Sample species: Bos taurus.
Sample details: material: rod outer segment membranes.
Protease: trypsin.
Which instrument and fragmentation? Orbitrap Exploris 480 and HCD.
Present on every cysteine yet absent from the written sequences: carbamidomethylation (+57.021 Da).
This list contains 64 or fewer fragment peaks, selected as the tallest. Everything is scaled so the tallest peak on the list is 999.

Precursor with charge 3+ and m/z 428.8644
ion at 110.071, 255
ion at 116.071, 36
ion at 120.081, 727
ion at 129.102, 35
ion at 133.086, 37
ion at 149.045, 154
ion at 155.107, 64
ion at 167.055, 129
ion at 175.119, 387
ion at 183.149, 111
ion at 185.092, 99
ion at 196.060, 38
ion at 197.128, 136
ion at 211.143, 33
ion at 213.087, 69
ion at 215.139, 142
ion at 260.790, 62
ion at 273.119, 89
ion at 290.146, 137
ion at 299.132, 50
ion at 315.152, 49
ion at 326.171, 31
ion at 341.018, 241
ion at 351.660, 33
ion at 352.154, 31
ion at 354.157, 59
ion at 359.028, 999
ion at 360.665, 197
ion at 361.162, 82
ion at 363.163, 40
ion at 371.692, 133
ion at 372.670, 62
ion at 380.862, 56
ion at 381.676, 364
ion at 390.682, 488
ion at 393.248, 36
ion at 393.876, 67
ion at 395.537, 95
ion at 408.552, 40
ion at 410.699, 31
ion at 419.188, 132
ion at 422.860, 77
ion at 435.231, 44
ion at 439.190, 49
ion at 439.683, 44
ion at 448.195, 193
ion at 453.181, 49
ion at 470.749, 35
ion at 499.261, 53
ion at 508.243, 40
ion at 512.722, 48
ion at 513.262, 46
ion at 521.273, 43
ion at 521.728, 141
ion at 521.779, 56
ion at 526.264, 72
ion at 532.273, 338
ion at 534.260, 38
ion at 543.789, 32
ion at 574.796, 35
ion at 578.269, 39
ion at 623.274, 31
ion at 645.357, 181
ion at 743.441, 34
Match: ELFDPIIEDR with a calcium ion in place of two protons (+37.947 Da); the site is not settled, 90%
Source protein: Creatine kinase B-type (CKB, Q5EA61)
Position in protein: 87-96
Taxon: Bos taurus
Annotation: 120.081: immonium F, 175.119: y1, 215.139: a2, 273.119: y2-NH3, 290.146: y2, 299.132: y7+++, 419.188: y3, 422.860: prec-H2O+++, 439.190: y7-H2O++, 439.683: y7-NH3++, 448.195: y7++, 512.722: y8-H2O++, 521.728: y8++, 532.273: y4, 578.269: y9++, 645.357: y5